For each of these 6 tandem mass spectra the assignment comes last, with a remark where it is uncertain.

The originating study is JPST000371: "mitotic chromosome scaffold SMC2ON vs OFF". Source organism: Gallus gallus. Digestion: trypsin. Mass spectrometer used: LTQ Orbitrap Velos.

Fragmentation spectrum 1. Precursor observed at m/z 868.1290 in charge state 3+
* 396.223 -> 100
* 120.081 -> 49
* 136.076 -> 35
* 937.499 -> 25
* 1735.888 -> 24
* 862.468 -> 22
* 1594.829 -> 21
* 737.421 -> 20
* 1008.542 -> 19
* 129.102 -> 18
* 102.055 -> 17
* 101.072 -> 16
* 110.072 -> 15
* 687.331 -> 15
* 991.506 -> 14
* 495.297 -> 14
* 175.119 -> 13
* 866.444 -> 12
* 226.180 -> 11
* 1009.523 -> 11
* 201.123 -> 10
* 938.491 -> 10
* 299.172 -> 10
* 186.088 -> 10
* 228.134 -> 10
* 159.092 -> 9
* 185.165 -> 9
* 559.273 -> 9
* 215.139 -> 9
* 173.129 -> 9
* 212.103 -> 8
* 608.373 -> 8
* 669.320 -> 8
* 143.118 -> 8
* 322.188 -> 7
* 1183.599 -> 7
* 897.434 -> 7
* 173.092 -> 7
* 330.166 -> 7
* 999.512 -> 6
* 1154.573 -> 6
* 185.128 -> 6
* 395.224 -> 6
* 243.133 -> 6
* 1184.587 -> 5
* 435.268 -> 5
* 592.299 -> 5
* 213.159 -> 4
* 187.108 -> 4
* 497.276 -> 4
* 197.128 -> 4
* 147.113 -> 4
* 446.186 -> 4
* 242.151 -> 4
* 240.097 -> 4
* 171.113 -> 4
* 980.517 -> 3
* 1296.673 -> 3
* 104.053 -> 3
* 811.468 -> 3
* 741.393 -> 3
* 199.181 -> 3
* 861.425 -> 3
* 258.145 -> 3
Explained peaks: 185.128 [y(1) +R(+10)], 242.151 [y(2) +G], 299.172 [y(3) +G], 396.223 [y(4) +P], 495.297 [y(5) +V], 608.373 [y(6) +L], 737.421 [y(7) +E], 866.444 [y(8) +E], 937.499 [y(9) +A], 1008.542 [y(10) +A], 173.092 [b(2) +TA], 446.186 [b(5) +TGD], 559.273 [b(6) +I], 687.331 [b(7) +Q], 1183.599 [b(12)], 1296.673 [b(13) +I], 1594.829 [b(16) +ANL], 991.506 [y(10)-NH3], 669.320 [b(7)-H2O], 980.517 [b(10)-H2O], 862.468 [parent-NH3+++], 185.165 [internal LV-CO], 186.088 [internal NA], 197.128 [internal VP], 212.103 [internal PGG], 213.159 [internal LV], 215.139 [internal TL], 228.134 [internal LN], 243.133 [internal EL], 101.072 [immonium Q], 102.055 [immonium E]
Putative IDs:
  TATGDIQPTLNAIANLAAEELVPGGR(+10) 99%

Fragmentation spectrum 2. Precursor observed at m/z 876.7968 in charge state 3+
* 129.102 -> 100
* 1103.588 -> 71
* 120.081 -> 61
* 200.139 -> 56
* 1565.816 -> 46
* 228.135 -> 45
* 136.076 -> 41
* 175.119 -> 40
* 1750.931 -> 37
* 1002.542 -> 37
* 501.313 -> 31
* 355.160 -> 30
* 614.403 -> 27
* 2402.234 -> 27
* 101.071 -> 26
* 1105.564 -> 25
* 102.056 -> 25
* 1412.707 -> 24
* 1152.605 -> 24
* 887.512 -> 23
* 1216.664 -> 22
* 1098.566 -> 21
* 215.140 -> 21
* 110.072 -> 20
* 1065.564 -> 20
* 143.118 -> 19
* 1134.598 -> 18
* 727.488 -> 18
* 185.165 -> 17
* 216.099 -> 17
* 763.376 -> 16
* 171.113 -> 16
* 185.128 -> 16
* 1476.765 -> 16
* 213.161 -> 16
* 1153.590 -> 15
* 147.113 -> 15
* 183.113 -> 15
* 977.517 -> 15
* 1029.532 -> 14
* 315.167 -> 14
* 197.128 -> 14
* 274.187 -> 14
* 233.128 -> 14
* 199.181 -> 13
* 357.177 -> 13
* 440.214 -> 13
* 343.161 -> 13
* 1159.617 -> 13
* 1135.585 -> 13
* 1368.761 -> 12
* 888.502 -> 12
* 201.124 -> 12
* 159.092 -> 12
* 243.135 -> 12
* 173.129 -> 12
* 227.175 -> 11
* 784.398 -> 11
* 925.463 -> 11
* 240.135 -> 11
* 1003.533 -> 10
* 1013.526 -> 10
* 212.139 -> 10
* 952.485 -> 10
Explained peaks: 175.119 [y(1) +R], 274.187 [y(2) +V], 501.313 [y(4) +QV], 614.403 [y(5) +L], 727.488 [y(6) +L], 887.512 [y(7) +C(cam)], 1002.542 [y(8) +D], 1103.588 [y(9) +T], 1216.664 [y(10) +L], 1476.765 [y(12) +PY], 1029.532 [y(17)++], 228.135 [b(2) +(cam)-VA], 357.177 [b(3) +E], 952.485 [b(8)], 1065.564 [b(9) +L], 1152.605 [b(10) +S], 1412.707 [b(12) +PY], 440.214 [b(4)-H2O], 1134.598 [b(10)-H2O], 129.102 [a(1)], 200.139 [a(2)], 173.129 [internal LS-CO], 183.113 [internal LS-H2O], 197.128 [internal TL-H2O], 199.181 [internal LL-CO], 201.124 [internal LS], 215.140 [internal TL], 227.175 [internal LL], 101.071 [immonium Q], 102.056 [immonium E], 110.072 [immonium H], 120.081 [immonium F], 136.076 [immonium Y]
Putative IDs:
  (cam)-VAETLPHFLSPYLTDC(cam)LLQVVR 55%
  VAE(cam)TLPHFLSPYLTDC(cam)LLQVVR 5%

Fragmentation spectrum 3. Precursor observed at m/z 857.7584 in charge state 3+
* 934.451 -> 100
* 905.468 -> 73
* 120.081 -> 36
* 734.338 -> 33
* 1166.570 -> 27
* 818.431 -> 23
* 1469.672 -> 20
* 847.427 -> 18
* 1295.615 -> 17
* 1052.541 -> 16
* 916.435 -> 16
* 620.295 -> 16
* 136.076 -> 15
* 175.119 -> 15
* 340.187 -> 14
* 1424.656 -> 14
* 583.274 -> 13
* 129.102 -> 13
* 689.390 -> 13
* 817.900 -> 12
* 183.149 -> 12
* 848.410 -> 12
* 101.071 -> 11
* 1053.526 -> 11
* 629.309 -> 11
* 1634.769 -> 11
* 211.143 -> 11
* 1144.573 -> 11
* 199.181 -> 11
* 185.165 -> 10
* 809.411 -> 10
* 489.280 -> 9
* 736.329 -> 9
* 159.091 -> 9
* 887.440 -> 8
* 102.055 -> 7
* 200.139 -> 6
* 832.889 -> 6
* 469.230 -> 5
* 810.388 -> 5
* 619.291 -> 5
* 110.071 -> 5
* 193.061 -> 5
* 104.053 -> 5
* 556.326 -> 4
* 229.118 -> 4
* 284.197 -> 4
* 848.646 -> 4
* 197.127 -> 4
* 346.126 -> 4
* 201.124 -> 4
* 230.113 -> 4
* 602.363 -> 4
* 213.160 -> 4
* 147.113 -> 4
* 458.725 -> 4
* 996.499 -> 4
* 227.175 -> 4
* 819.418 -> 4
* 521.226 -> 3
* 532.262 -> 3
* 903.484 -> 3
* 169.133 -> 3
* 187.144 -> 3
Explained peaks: 175.119 [y(1) +R], 489.280 [y(4) +NSL], 602.363 [y(5) +L], 689.390 [y(6) +S], 818.431 [y(7) +E], 905.468 [y(8) +S], 1052.541 [y(9) +F], 1166.570 [y(10) +N], 1295.615 [y(11) +E], 1424.656 [y(12) +E], 1634.769 [y(14) +PL], 817.900 [y(14)++], 887.440 [y(8)-H2O], 340.187 [internal PLE], 469.230 [internal PLEE], 102.055 [immonium E], 104.053 [immonium M], 120.081 [immonium F]
Putative IDs:
  MLMFVNISPLEENFSESLNSLR via the M+1 peak 80%
  MLMFVN(deam)ISPLEENFSESLNSLR 15%

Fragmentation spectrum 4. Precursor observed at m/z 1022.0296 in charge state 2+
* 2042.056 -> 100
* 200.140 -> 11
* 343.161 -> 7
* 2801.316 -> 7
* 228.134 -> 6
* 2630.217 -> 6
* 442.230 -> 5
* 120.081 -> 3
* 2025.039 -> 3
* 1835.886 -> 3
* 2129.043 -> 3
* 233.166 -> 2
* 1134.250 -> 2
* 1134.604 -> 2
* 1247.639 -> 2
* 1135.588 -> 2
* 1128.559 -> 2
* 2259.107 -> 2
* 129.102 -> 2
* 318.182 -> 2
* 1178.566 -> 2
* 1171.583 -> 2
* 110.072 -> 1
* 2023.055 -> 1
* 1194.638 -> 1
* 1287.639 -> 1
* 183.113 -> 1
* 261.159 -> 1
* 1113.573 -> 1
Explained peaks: 2042.056 [parent], 120.081 [immonium F]
Putative IDs:
  KYESPQDILKEFFELR via the M+1 peak 45%
  KYESPQ(deam)DILKEFFELR 5%

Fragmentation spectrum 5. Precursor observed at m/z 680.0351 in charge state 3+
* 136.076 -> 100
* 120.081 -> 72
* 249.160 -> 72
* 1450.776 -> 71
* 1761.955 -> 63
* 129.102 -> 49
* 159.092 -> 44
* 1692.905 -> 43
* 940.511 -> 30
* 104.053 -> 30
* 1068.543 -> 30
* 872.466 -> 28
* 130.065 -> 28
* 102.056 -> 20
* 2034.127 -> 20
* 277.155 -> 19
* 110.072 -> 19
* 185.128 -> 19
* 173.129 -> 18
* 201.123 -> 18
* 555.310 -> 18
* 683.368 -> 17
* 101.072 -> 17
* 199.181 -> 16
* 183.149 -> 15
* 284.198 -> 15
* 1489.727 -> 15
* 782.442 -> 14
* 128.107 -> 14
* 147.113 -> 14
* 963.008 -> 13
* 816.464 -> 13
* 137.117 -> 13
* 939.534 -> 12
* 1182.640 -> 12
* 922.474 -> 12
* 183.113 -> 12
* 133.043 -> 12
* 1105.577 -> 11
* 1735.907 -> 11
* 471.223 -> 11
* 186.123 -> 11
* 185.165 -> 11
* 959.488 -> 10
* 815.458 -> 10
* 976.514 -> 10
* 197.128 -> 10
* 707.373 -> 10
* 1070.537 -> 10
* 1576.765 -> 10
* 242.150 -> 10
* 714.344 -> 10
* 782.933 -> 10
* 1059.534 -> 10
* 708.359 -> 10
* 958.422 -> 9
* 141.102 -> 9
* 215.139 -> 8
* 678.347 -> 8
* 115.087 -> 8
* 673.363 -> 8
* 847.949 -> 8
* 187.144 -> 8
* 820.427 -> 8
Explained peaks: 185.128 [y(1) +R(+10)], 555.310 [y(4) +ELQ], 683.368 [y(5) +Q], 940.511 [y(8) +GSL], 1182.640 [y(10) +IE], 1761.955 [y(15)], 963.008 [y(16)++ +Y], 277.155 [b(2) +LY], 872.466 [y(15)-H2O++], 249.160 [a(2)], 101.072 [immonium Q], 102.056 [immonium E], 136.076 [immonium Y]
Putative IDs:
  LYSELNK(+8)IEGSLQELQR(+10) 65%

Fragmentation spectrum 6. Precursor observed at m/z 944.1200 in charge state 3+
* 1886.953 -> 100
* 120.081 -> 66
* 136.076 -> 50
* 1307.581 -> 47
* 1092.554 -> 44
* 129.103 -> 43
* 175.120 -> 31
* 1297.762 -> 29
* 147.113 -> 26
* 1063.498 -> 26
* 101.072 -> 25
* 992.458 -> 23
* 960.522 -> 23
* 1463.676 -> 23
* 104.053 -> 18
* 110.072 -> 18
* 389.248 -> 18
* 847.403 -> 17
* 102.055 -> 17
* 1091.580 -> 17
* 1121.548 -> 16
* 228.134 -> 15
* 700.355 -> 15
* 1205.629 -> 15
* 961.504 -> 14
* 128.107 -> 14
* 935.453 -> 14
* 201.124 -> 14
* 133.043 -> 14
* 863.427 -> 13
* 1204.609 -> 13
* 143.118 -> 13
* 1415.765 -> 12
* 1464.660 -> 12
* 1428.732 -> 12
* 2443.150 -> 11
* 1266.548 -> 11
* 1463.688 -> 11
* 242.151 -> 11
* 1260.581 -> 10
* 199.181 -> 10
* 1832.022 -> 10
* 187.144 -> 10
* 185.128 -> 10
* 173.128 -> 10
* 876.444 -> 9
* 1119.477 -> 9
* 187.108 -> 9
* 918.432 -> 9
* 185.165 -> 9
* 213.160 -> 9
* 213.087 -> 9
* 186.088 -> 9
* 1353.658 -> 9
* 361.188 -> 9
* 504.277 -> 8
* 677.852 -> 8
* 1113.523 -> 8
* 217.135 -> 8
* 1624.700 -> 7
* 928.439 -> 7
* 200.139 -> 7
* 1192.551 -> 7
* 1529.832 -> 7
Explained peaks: 147.113 [y(1) +K], 389.248 [y(4) +GGK], 504.277 [y(5) +D], 863.427 [y(8) +EMV], 992.458 [y(9) +E], 1063.498 [y(10) +A], 1192.551 [y(11) +E], 1307.581 [y(12) +D], 1463.676 [y(14) +GV], 228.134 [b(3) +LGG], 700.355 [b(7)], 960.522 [b(9) +FL], 918.432 [b(17)++], 129.103 [y(1)-H2O], 143.118 [a(2)], 200.139 [a(3)], 101.072 [immonium Q], 102.055 [immonium E], 104.053 [immonium M], 120.081 [immonium F], 133.043 [immonium C(cam)]
Putative IDs:
  LGGTKQDFLMLC(cam)GVDEAEEMVDGGKK via the M+3 peak 90%